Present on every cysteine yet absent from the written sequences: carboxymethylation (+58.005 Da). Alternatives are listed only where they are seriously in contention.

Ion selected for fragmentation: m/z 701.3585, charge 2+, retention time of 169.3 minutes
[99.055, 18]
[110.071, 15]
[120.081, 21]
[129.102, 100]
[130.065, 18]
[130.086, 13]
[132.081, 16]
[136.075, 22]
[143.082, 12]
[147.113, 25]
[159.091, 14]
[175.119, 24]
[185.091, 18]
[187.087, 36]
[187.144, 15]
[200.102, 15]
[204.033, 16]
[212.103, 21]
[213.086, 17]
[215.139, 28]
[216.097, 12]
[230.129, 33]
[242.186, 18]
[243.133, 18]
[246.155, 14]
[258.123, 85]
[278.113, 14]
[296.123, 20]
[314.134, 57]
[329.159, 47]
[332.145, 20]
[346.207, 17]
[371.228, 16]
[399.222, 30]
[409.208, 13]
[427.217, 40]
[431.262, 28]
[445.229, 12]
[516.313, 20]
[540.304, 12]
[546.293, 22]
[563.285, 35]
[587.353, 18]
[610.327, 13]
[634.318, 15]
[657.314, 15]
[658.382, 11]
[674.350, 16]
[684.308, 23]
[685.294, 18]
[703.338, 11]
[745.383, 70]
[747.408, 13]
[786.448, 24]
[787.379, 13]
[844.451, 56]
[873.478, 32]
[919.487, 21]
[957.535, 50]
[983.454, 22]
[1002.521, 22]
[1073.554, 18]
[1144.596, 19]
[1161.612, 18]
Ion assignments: 129.102 y1-H2O, 258.123 b2, 329.159 b3, 230.129 a2, 873.478 y10, 147.113 y1, 786.448 y9, 1002.521 y11, 516.313 y5, 1144.596 y13, 587.353 y6, 1073.554 y12, 346.207 y3, 200.102 GAA internal, 159.091 W immonium, 130.086 y1-NH3, 216.097 SGA internal, 658.382 y7
Peptide call: AWAAESGAAAGLAQK (near certain)
PTMs: none
Molecular formula: C61H96N18O20
Share of listed intensity explained: 33%
Bonds covered: 10 of 14
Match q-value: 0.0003
From protein: Phosphatidylinositol-4-phosphate 5-kinase type 1 gamma (PIP5K1C, A0A8I3X3X4)
Protein positions: 22-36
Species: Callithrix jacchus
Peptide ends: one end was not made by the enzyme
Residues the ladder does not order: A1-W2, G7-A8, G11-L12, A13-Q14

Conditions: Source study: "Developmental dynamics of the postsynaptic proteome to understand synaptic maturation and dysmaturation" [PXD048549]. Species listed for the study: Callithrix jacchus and Mus musculus. Recorded for this sample: health: normal; time: adult; extract: postsynaptic density fraction. Digest: trypsin. Measured on Q Exactive HF-X (HCD).